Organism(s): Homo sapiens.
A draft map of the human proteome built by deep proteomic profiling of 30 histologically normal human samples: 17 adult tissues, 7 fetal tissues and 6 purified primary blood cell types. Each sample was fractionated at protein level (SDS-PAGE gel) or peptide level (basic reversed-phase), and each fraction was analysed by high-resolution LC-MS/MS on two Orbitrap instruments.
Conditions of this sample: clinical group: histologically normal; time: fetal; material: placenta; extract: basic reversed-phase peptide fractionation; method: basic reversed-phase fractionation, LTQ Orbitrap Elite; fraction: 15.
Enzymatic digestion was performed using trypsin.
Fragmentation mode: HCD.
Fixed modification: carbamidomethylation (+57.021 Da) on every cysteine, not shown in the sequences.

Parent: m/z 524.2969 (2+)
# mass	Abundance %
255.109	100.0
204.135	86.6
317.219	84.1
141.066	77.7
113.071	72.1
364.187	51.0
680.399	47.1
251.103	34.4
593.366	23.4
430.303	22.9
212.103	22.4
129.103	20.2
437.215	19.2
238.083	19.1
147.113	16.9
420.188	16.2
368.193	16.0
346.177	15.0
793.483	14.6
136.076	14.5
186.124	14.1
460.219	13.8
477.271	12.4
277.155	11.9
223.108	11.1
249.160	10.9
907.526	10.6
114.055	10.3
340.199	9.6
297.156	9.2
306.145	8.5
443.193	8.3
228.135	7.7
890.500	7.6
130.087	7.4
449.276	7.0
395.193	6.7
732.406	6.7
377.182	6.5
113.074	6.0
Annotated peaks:
147.113: y1
204.135: y2
317.219: y3
430.303: y4
593.366: y5
680.399: y6
793.483: y7
907.526: y8
141.066: b1
255.109: b2
368.193: b3
129.103: y1-H2O
130.087: y1-NH3
186.124: y2-H2O
890.500: y8-NH3
238.083: b2-NH3
437.215: b4-H2O
113.071: a1
340.199: a3
223.108: int(SY-CO)
228.135: int(NL)
249.160: int(YI-CO)
251.103: int(SY)
277.155: int(YI)
346.177: int(LSY-H2O)
364.187: int(LSY)
477.271: int(LSYI)
136.076: imm(Y)
Plausible peptides:
1. (carb)-PNLSYIIGK (99%)
Modified residues: carbamylation on the N-terminus
Elemental formula: C48H78N12O14
Calculated mass: 1046.5760 Da
Precursor error: +3.1 ppm
Bonds covered: 8 of 8
Source protein: Complement C3 (C3, P01024)
Taxon: Homo sapiens
Order not shown by the fragments: none